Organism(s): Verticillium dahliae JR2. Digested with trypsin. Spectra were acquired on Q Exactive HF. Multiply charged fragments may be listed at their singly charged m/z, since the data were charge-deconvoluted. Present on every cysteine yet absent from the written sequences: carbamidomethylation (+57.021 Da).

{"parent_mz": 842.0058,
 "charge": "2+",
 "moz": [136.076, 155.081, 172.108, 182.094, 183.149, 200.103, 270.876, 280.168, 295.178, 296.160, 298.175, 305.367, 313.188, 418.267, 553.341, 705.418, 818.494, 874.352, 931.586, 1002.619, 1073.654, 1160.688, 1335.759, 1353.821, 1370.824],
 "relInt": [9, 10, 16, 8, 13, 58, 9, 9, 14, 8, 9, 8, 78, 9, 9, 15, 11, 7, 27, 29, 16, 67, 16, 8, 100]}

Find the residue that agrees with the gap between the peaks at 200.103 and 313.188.
The residue mass of leucine or isoleucine (L/I) is 113.084, which matches the gap of 113.085.

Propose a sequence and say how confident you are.
QALPLSAALLSSLTVAK
Estimated confidence: 0.99

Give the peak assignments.
a2 172.108
b2-18 182.094
b2 200.103
internal PLS-18 280.168
b3-18 295.178
b3-17 296.160
internal PLS 298.175
b3 313.188
y4 418.267
y7 705.418
y8 818.494
y9 931.586
y10 1002.619
y11 1073.654
y12 1160.688
y14 1370.824